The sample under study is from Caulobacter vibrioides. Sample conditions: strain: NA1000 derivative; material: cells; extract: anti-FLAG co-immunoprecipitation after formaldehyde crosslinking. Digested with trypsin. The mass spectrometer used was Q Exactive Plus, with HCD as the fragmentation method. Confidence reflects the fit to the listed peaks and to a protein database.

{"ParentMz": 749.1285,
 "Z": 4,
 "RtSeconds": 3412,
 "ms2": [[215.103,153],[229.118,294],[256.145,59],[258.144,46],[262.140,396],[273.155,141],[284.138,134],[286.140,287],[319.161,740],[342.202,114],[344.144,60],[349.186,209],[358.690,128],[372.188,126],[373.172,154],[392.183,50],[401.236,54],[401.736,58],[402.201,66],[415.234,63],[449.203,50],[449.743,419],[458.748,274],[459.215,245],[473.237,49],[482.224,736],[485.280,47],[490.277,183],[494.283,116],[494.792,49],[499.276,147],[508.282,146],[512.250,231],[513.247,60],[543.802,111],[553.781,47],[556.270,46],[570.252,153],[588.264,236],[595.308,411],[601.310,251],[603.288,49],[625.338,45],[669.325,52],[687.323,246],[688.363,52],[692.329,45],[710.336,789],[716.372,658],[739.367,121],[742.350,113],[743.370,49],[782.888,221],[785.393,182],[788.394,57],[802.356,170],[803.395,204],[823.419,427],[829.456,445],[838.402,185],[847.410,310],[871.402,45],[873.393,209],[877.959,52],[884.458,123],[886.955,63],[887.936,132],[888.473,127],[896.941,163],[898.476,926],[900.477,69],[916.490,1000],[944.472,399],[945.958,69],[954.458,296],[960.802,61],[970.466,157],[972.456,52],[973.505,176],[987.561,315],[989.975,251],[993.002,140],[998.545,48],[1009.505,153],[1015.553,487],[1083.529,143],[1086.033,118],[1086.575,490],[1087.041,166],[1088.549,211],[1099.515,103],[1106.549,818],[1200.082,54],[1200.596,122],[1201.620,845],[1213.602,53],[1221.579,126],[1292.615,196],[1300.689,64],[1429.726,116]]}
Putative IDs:
- IGYRPEISVADVESGKADPWLDLYGKD, 99%
Calculated mass: 2992.4818 Da
Mass error: +1.0 ppm
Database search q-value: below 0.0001
Source protein: Zinc dependent phospholipase C/S1-P1 nuclease-family protein (CCNA_01183, A0A0H3C6P5)
Protein positions: 316-342
Taxon: Caulobacter vibrioides
Measured neutral mass: 2992.485 Da
What each peak is: 262.140 (y2 +KD), 319.161 (y3 +G), 482.224 (y4 +Y), 595.308 (y5 +L), 710.336 (y6 +D), 823.419 (y7 +L), 1009.505 (y8 +W), 1106.549 (y9 +P), 553.781 (y9 2+), 1221.579 (y10 +D), 1292.615 (y11 +A), 739.367 (y13 2+ +GK), 782.888 (y14 2+ +S), 847.410 (y15 2+ +E), 896.941 (y16 2+ +V), 954.458 (y17 2+ +D), 989.975 (y18 2+ +A), 960.802 (y26 3+), 490.277 (b4), 716.372 (b6 +PE), 358.690 (b6 2+), 829.456 (b7 +I), 415.234 (b7 2+), 916.490 (b8 +S), 458.748 (b8 2+), 1015.553 (b9 +V), 508.282 (b9 2+), 543.802 (b10 2+ +A), 1201.620 (b11 +D), 601.310 (b11 2+), 1300.689 (b12 +V), 1429.726 (b13 +E), 886.955 (b17 2+), 944.472 (b18 2+ +D), 993.002 (b19 2+ +P), 1086.033 (b20 2+ +W), 1200.082 (b22 2+ +LD), 692.329 (y6-H2O), 1088.549 (y9-H2O), 838.402 (y15-H2O 2+), 887.936 (y16-H2O 2+), 898.476 (b8-H2O), 449.743 (b8-H2O 2+), 499.276 (b9-H2O 2+), 877.959 (b17-H2O 2+), 987.561 (a9), 215.103 (int(DV)), 229.118 (int(VE)), 256.145 (int(PW-CO)), 258.144 (int(SVA)), 273.155 (int(SGK)), 284.138 (int(PW)), 286.140 (int(VAD)), 342.202 (int(LDL)), 344.144 (int(DVE)), 349.186 (int(YGK)), 372.188 (int(GKAD)), 373.172 (int(SVAD)), 392.183 (int(DLY)), 402.201 (int(ESGK)), 449.203 (int(DLYG)), 512.250 (int(DPWL)), 625.338 (int(PWLDL)), 788.394 (int(PWLDLY))